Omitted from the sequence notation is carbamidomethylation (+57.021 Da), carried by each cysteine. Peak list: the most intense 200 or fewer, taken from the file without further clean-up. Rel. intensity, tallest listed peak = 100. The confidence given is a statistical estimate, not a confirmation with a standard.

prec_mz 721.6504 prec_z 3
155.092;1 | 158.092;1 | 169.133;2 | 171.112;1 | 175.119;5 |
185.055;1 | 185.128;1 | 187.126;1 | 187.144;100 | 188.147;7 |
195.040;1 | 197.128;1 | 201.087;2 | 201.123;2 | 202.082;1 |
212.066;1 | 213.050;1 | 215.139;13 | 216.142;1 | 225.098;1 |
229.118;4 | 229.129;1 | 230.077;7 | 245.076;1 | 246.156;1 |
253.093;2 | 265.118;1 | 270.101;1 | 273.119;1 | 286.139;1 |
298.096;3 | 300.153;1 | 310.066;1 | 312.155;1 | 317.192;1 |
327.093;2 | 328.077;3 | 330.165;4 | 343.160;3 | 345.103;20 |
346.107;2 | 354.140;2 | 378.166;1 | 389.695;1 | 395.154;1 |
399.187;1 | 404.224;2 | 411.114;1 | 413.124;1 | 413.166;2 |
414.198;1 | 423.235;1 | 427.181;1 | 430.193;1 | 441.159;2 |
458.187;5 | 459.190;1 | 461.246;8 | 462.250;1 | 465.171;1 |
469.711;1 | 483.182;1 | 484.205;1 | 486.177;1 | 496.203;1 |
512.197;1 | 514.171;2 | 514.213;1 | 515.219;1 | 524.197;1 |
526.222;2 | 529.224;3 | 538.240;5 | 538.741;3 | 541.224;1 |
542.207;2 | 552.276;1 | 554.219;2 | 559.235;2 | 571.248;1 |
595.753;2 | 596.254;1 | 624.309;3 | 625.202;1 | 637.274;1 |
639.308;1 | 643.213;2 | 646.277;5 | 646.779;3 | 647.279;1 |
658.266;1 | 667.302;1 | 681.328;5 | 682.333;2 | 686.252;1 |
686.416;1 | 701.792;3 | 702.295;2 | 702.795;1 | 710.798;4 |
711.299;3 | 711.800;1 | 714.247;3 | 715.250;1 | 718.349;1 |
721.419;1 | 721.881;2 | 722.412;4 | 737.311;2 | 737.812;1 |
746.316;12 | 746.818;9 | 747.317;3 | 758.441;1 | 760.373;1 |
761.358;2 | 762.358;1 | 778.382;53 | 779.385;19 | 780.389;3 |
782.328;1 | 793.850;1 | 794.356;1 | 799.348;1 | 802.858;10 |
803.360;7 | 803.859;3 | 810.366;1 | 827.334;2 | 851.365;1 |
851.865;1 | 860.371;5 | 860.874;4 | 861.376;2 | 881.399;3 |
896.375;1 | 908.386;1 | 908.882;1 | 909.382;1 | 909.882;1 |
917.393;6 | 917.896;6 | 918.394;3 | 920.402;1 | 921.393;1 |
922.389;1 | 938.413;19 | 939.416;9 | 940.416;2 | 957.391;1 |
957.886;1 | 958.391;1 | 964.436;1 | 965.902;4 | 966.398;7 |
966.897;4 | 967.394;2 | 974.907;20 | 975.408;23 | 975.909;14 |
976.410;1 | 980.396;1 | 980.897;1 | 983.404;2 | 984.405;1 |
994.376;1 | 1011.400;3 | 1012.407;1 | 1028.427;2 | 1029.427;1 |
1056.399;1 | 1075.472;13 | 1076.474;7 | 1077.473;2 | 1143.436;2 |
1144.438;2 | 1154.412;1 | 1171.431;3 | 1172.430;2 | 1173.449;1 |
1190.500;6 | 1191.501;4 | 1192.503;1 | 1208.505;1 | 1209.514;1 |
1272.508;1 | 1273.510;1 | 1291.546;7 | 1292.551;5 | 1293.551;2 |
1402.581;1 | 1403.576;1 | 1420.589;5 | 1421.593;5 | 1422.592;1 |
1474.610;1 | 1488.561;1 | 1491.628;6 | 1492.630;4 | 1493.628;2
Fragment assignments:
- 158.092: y1-NH3
- 175.119: y1
- 185.128: internal-LA
- 187.144: a2
- 188.147: a2 13C
- 197.128: b2-H2O
- 201.087: internal-AE
- 201.123: internal-ID-CO
- 202.082: internal-DN-CO
- 215.139: b2
- 216.142: b2 13C
- 225.098: internal-DH-CO
- 229.118: internal-ID
- 229.129: y2-NH3
- 230.077: internal-DN
- 246.156: y2
- 253.093: internal-DH
- 270.101: internal-HC-CO
- 298.096: internal-HC
- 300.153: internal-DLA
- 312.155: b3-H2O
- 317.192: y3
- 330.165: b3
- 343.160: internal-IDN
- 345.103: internal-DND
- 346.107: internal-DND 13C
- 354.140: internal-TDH
- 389.695: y8++
- 404.224: y4
- 413.124: internal-DHC
- 414.198: internal-NDLA
- 427.181: b4-NH3
- 458.187: internal-IDND
- 459.190: internal-IDND 13C
- 461.246: y5
- 462.250: y5 13C
- 469.711: y9++
- 483.182: internal-ETDH
- 514.171: internal-TDHC
- 538.240: y10++
- 538.741: y10++ 13C
- 541.224: b5-H2O
- 542.207: b5-NH3
- 559.235: b5
- 595.753: y11++
- 596.254: y11++ 13C
- 624.309: y6
- 637.274: y12-H2O++
- 646.277: y12++
- 646.779: y12++ 13C
- 647.279: y12++ 13C2
- 681.328: y7
- 682.333: y7 13C
- 701.792: y13-H2O++
- 702.295: y13-H2O++ 13C
- 702.795: y13-H2O++ 13C2
- 710.798: y13++
- 711.299: y13++ 13C
- 711.800: y13++ 13C2
- 737.311: y14-H2O++
- 737.812: y14-H2O++ 13C
- 746.316: y14++
- 746.818: y14++ 13C
- 747.317: y14++ 13C2
- 760.373: y8-H2O
- 761.358: y8-NH3
- 762.358: y8-NH3 13C
- 778.382: y8
- 779.385: y8 13C
- 780.389: y8 13C2
- 793.850: y15-H2O++
- 794.356: y15-H2O++ 13C
- 802.858: y15++
- 803.360: y15++ 13C
- 803.859: y15++ 13C2
- 851.365: y16-H2O++
- 851.865: y16-H2O++ 13C
- 860.371: y16++
- 860.874: y16++ 13C
- 861.376: y16++ 13C2
- 908.386: y17-H2O++
- 908.882: y17-H2O++ 13C
- 909.382: y17-H2O++ 13C2
- 909.882: y17-H2O++ 13C3
- 917.393: y17++
- 917.896: y17++ 13C
- 918.394: y17++ 13C2
- 920.402: y9-H2O
- 921.393: y9-NH3
- 922.389: y9-NH3 13C
- 938.413: y9
- 939.416: y9 13C
- 940.416: y9 13C2
- 965.902: y18-H2O++
- 966.398: y18-NH3++
- 966.897: y18-NH3++ 13C
- 967.394: y18-NH3++ 13C2
- 974.907: y18++
- 975.408: y18++ 13C
- 975.909: y18++ 13C2
- 976.410: y18++ 13C3
- 1075.472: y10
- 1076.474: y10 13C
- 1077.473: y10 13C2
- 1190.500: y11
- 1191.501: y11 13C
- 1192.503: y11 13C2
- 1208.505: b11-NH3
- 1209.514: b11-NH3 13C
- 1291.546: y12
- 1292.551: y12 13C
- 1293.551: y12 13C2
- 1402.581: y13-H2O
- 1403.576: y13-H2O 13C
- 1420.589: y13
- 1421.593: y13 13C
- 1422.592: y13 13C2
- 1474.610: y14-NH3
- 1491.628: y14
- 1492.630: y14 13C
- 1493.628: y14 13C2
Matches:
#1 TIDNDLAETDHCPGYGSAAR - near certain, 99%
Modifications: only the fixed ones | Molecular formula: C88H135N27O35S | Calculated monoisotopic mass: 2161.9335 Da | Protein match: Pyrophosphate--fructose 6-phosphate 1-phosphotransferase (pfp, L7VQ55) | Protein positions: 143-162 | Taxon: Thermoclostridium stercorarium | Precursor neutral mass: 2161.929 Da | Order not shown by the fragments: T1-I2

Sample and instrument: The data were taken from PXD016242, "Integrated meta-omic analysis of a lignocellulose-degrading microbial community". Experimental condition: organism: SEM1b microbial consortium (Ruminiclostridium thermocellum, Coprothermobacter proteolyticus, Methanothermobacter thermautotrophicus and others); material: cells from culture; medium: spruce cellulose medium; time: 13 h. Enzymatic digestion was performed using trypsin. The instrument was Q Exactive, and the fragmentation method was HCD.